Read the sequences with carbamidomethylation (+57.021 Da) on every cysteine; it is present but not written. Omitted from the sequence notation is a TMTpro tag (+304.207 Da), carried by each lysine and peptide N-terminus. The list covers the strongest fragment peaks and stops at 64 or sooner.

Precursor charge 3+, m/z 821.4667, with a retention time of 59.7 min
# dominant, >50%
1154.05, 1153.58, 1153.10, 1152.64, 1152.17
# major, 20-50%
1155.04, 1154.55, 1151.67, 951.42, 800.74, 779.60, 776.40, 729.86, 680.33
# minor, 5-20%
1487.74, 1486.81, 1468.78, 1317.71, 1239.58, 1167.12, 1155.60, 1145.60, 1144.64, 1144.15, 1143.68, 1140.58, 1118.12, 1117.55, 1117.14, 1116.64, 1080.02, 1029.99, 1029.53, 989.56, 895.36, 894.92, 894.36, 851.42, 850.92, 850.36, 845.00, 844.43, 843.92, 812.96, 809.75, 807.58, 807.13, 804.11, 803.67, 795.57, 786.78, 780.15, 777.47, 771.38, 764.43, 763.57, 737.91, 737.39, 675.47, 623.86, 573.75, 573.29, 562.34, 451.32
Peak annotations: 451.32 (y1 +K); 763.57 (y5); 989.56 (y7 +PE); 573.29 (y8++ +R); 795.57 (y13++); 844.43 (y14++ +P); 894.92 (y15++ +T); 951.42 (y16++ +L); 1029.53 (y18++ +GV); 562.34 (b3 +TGV); 675.47 (b4 +L); 776.40 (b5 +T); 1317.71 (b11); 737.39 (b12++ +R); 850.36 (b14++ +PE); 777.47 (b5 13C)
Hits:
  TGVLTPSGNGERPEGALAK	fairly confident
Theoretical neutral mass: 2461.3786 Da | Share of listed intensity explained: 17% | Source protein: Peptidoglycan binding domain 1 (KY5_7458, A0A291QLT2) | Position in protein: 33-51 | Precursor neutral mass: 2461.378 Da | Residues whose order the peaks leave open: G2-V3, S7-E11, P13-E14, G15-A18

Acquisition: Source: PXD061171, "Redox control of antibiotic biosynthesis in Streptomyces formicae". Organism(s): Streptomyces formicae. Sample conditions: material: whole-cell biomass; medium: SFM agar; time: 5 days growth. The peptides result from digestion with trypsin. Instrument used: Orbitrap Eclipse. Fragmentation used: CID. MS2 resolution: low (0.5 m/z tolerance).